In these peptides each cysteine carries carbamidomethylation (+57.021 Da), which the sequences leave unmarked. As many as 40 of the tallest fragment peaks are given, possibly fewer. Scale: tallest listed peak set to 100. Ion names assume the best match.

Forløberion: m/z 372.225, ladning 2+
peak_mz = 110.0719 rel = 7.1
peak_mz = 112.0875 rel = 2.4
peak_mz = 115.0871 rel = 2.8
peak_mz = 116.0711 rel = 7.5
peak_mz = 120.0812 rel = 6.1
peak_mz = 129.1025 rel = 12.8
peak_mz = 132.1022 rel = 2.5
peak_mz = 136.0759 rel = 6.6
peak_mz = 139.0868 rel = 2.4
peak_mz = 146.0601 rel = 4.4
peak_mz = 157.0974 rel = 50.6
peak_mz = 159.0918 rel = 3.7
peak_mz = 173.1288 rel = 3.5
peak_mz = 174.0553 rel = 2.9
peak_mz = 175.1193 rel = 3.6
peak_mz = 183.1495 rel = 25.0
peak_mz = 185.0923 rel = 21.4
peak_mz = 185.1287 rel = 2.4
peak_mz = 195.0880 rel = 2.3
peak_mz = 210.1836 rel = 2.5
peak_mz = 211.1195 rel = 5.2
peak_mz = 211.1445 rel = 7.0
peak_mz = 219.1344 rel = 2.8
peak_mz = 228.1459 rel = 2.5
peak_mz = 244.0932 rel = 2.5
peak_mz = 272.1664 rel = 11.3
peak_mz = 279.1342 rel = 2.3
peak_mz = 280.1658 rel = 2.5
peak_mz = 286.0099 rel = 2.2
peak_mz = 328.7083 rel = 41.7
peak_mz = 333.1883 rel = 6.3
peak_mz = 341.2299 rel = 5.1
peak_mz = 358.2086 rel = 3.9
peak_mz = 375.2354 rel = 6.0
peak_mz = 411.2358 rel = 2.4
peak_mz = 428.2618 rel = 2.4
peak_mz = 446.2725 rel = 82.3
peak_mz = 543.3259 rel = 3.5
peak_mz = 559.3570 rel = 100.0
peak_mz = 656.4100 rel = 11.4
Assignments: 132.10: y1; 219.13: y2; 375.24: y3; 446.27: y4; 559.36: y5; 656.41: y6; 328.71: y6^2; 185.09: b2; 358.21: y3-NH3; 428.26: y4-H2O; 280.17: b3-H2O; 157.10: a2; 183.15: internal-PL-CO; 185.13: internal-LA; 211.14: internal-PL; 228.15: internal-AR; 341.23: internal-LAR; 112.09: immonium R-NH3
Suggested sequence: SPLARSL
Confidence in the match: 99%
Mods: none; Molecular formula: C32H58N10O10; Share of listed intensity explained: 78%; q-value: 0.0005; Observed mass: 742.435 Da; Peptide ends: one end was not made by the enzyme; Order not shown by the fragments: none

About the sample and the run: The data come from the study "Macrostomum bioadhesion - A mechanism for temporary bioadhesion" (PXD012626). Organism(s): Macrostomum lignano. Experimental condition: strain: DV1; material: tail tissue; extract: deglycosylated. Digestion: Lys-N. Mass spectrometer Q Exactive, fragmentation HCD.